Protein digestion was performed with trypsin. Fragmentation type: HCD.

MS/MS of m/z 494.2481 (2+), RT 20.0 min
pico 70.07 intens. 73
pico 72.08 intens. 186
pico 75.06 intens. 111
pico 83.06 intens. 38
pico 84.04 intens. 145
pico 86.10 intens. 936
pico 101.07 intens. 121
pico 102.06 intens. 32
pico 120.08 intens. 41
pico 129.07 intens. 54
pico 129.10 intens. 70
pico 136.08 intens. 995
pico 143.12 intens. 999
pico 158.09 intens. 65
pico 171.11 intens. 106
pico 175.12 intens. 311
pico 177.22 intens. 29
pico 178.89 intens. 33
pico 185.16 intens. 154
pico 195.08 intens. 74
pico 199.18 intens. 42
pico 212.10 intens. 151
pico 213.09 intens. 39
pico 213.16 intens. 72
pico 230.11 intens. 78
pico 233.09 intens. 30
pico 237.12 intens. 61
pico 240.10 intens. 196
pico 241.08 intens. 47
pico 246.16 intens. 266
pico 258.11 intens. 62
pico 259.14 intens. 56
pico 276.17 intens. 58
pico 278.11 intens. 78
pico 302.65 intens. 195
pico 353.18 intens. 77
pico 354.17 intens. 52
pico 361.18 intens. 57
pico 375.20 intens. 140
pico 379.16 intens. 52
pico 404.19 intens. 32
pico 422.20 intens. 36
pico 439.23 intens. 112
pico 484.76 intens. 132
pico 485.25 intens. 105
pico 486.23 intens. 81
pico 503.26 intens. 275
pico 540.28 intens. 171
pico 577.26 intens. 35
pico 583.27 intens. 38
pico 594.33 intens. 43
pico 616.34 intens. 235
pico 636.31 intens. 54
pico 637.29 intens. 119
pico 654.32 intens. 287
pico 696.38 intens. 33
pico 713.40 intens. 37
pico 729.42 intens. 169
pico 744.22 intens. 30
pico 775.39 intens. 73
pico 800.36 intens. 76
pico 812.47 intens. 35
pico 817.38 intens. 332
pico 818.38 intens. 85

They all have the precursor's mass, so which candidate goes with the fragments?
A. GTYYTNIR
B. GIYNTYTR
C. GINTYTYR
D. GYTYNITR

The answer is B. Series b and y, matched ions: 1 for A, 7 for B, 4 for C and 2 for D.

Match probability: 0.99
Annotated peaks: 175.12 y1+ +R, 276.17 y2+ +T, 439.23 y3+ +Y, 540.28 y4+ +T, 654.32 y5+ +N, 817.38 y6+ +Y, 171.11 b2+ +GI, 158.09 y1-NH3+, 259.14 y2-NH3+, 422.20 y3-NH3+, 636.31 y5-H2O+, 637.29 y5-NH3+, 800.36 y6-NH3+, 143.12 a2+, 278.11 int(YN), 379.16 int(YNT), 86.10 imm. L/I, 136.08 imm. Y
Another precursor seems to contribute: QELLQEAR, 2+, precursor 493.77. Ions: 246.16 y2+, 258.11 b2+, 375.20 y3+, 503.26 y4+, 616.34 y5+, 729.42 y6+